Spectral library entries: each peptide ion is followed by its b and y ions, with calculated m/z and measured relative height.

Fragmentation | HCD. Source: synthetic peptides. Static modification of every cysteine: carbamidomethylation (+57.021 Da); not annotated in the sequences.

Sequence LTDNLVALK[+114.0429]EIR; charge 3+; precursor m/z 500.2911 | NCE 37
175.119|22 (y1);215.139|13 (b2);288.203|33 (y2);330.195|2 (y4(2+));386.737|8 (y5(2+))
417.246|31 (y3);422.256|4 (y6(2+));444.209|30 (b4);471.790|1 (y7(2+));528.332|2 (y8(2+))
557.293|14 (b5);656.361|2 (b6);659.383|45 (y4);727.398|1 (b7);772.468|34 (y5)
843.505|100 (y6);942.573|39 (y7);1055.657|6 (y8);1169.700|2 (y9)

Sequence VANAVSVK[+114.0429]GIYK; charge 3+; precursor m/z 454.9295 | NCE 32
147.113|29 (y1);171.113|51 (b2);285.156|58 (b3);310.176|52 (y2);356.193|33 (b4)
361.713|5 (y5(2+));411.248|9 (y6(2+));423.260|7 (y3);454.764|11 (y7(2+));455.261|11 (b5)
480.282|77 (y4);504.298|7 (y8(2+));539.816|6 (y9(2+));542.293|4 (b6);596.838|2 (y10(2+))
632.356|2 (y11(2+));722.420|59 (y5);821.488|21 (y6);908.520|100 (y7);1007.588|26 (y8)
1078.625|10 (y9)

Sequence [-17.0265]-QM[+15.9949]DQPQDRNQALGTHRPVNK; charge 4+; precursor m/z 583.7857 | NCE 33
147.113|6 (y1);259.075|38 (b2);261.156|4 (y2);374.102|18 (b3);375.722|4 (y6(2+))
426.246|2 (y7(2+));454.757|5 (y8(2+));457.277|3 (y4);497.615|4 (y13(3+));502.160|5 (b4)
511.299|4 (y9(2+));535.957|6 (y14(3+));546.817|5 (y10(2+));578.643|6 (y15(3+));610.994|100 (y16(3+))
613.378|3 (y5);692.023|6 (y18(3+));745.919|2 (y13(2+));750.437|4 (y6);803.432|4 (y14(2+))
851.485|2 (y7);867.461|3 (y15(2+));908.506|10 (y8);915.988|4 (y16(2+));1021.590|3 (y9)

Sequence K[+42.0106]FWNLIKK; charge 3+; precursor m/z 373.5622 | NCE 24
147.113|25 (y1);194.650|5 (y3(2+));251.192|17 (y4(2+));252.634|3 (b3(2+));275.208|46 (y2)
308.213|6 (y5(2+));309.655|4 (b4(2+));318.181|47 (b2);388.292|64 (y3);401.253|70 (y6(2+))
474.787|100 (y7(2+));486.787|2 (b7(2+));501.376|35 (y4);504.261|24 (b3);615.419|41 (y5)
618.303|52 (b4);731.388|16 (b5);801.498|13 (y6)

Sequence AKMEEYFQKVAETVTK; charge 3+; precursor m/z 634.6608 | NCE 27
147.113|10 (y1);200.139|22 (b2);248.160|8 (y2);331.180|5 (b3);438.263|5 (y8(2+))
448.277|5 (y4);460.222|2 (b4);575.827|3 (y10(2+));577.319|3 (y5);589.265|3 (b5)
627.813|5 (b10(2+));648.356|17 (y6);657.359|10 (y11(2+));721.880|8 (y12(2+));727.853|3 (b12(2+))
747.425|17 (y7);752.328|5 (b6);778.377|3 (b13(2+));786.401|27 (y13(2+));851.921|100 (y14(2+))
875.520|7 (y8);878.435|2 (b15(2+));899.397|5 (b7);1003.578|3 (y9);1027.455|3 (b8)
1155.550|2 (b9)

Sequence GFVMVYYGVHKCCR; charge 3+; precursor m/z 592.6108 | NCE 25
205.097|22 (b2);304.166|23 (b3);435.206|4 (b4);458.716|3 (y7(2+));495.180|1 (y3)
534.274|1 (b5);540.247|11 (y8(2+));621.779|47 (y9(2+));623.275|1 (y4);671.313|64 (y10(2+))
736.833|100 (y11(2+));760.334|3 (y5);786.368|47 (y12(2+));916.424|3 (y7);1079.487|1 (y8)

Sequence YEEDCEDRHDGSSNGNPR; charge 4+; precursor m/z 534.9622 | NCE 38
136.589|6 (y2(2+));175.119|38 (y1);272.172|100 (y2);293.113|34 (b2);386.215|13 (y3)
422.156|2 (b3);443.236|88 (y4);534.222|11 (y14(3+));537.183|3 (b4);549.196|9 (b8(2+))
557.279|60 (y5);572.564|8 (y15(3+));598.779|30 (y11(2+));615.579|2 (y16(3+));617.725|4 (b9(2+))
644.311|47 (y6);656.293|27 (y12(2+));658.593|2 (y17(3+));720.814|24 (y13(2+));731.343|21 (y7)
788.365|59 (y8);800.829|36 (y14(2+));858.343|32 (y15(2+));903.391|25 (y9);922.864|6 (y16(2+))
1040.450|6 (y10)

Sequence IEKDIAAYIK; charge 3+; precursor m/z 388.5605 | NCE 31
147.113|100 (y1);243.134|17 (b2);260.197|53 (y2);283.171|8 (y5(2+));371.229|65 (b3)
423.260|33 (y3);461.274|13 (y8(2+));486.256|25 (b4);494.297|61 (y4);565.334|45 (y5)
599.340|7 (b5);678.419|15 (y6);793.445|32 (y7)

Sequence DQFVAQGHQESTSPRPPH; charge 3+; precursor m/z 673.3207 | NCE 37
156.077|46 (y1);244.093|100 (b2);253.130|7 (y2);302.172|3 (y5(2+));350.182|24 (y3)
391.161|23 (b3);490.230|3 (b4);568.278|3 (y10(2+));603.336|31 (y5);636.808|12 (y11(2+))
665.318|12 (y12(2+));690.368|18 (y6);729.348|3 (y13(2+));764.866|20 (y14(2+));791.416|15 (y7)
814.400|12 (y15(2+));878.448|25 (y8);887.935|13 (y16(2+));1007.490|28 (y9);1135.549|24 (y10)
1329.629|5 (y12)

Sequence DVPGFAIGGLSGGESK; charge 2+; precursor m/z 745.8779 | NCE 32
147.113|4 (y1);215.103|5 (b2);234.145|12 (y2);363.187|2 (y3);369.177|2 (b4)
420.209|4 (y4);477.230|11 (y5);564.262|19 (y6);587.282|2 (b6);638.830|83 (y14(2+))
677.346|6 (y7);734.368|18 (y8);791.389|100 (y9);904.473|43 (y10);975.511|39 (y11)
1122.579|11 (y12);1179.600|19 (y13);1276.653|18 (y14)